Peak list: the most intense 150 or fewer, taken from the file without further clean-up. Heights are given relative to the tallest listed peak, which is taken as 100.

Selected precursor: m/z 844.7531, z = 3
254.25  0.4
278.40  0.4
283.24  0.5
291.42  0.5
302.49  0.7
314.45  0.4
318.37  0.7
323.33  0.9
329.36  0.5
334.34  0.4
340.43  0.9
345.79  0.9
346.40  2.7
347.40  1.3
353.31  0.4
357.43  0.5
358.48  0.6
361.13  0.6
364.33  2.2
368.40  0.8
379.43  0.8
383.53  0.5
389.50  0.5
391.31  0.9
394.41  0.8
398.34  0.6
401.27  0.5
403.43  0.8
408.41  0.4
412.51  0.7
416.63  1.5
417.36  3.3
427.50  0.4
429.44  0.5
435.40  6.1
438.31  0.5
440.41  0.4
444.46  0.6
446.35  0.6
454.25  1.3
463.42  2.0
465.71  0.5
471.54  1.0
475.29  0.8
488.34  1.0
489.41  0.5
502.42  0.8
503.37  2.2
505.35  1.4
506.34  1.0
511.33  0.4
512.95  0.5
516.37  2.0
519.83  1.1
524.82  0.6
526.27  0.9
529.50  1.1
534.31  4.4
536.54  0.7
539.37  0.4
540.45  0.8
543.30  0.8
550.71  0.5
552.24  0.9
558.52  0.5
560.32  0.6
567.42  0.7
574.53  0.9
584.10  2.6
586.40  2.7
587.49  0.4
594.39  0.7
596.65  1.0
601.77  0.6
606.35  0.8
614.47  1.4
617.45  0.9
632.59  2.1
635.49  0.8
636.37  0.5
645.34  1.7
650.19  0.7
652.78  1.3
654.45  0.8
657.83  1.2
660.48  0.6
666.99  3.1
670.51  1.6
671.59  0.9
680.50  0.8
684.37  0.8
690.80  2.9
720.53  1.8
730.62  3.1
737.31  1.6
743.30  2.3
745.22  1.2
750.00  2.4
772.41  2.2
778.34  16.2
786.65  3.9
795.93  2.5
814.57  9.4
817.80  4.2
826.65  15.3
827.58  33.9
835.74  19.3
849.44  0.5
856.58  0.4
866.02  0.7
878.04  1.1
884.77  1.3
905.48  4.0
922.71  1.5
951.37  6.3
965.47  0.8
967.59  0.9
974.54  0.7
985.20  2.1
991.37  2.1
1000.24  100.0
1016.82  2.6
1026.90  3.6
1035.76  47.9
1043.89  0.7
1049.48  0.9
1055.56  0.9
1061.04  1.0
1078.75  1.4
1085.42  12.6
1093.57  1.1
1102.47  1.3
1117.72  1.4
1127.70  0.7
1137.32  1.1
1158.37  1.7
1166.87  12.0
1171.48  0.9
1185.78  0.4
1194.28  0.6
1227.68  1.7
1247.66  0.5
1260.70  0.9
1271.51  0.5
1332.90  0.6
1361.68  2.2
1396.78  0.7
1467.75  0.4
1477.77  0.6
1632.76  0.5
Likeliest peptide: VTYVAPPRPPSPVHEGSEEGSSPR
Est. probability: 90%
PTMs: none
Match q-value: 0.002
Measured neutral mass: 2531.237 Da
Fragment annotation: y(19)++ at 1000.24, y(20)++ at 1035.76, y(22)+++ at 778.34, y(21)++ at 1085.42, y(22)++ at 1166.87, b(15)++ at 814.57, b(5)+ at 534.31, y(9)+ at 905.48, y(19)+++ at 666.99, y(11)++ at 586.40, b(14)++ at 750.00, y(7)-H2O+ at 743.30, y(5)+ at 503.37, b(13)+ at 1361.68, b(3)+ at 364.33, b(4)+ at 463.42

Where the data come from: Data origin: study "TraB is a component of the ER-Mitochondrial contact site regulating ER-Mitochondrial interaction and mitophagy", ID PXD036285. Source organism: Arabidopsis thaliana. The sample: material: cell suspension culture; strain: PSB-D. Digestion enzyme: trypsin. Data were collected on LTQ Orbitrap Velos. Fragment m/z values are accurate only to about 0.5.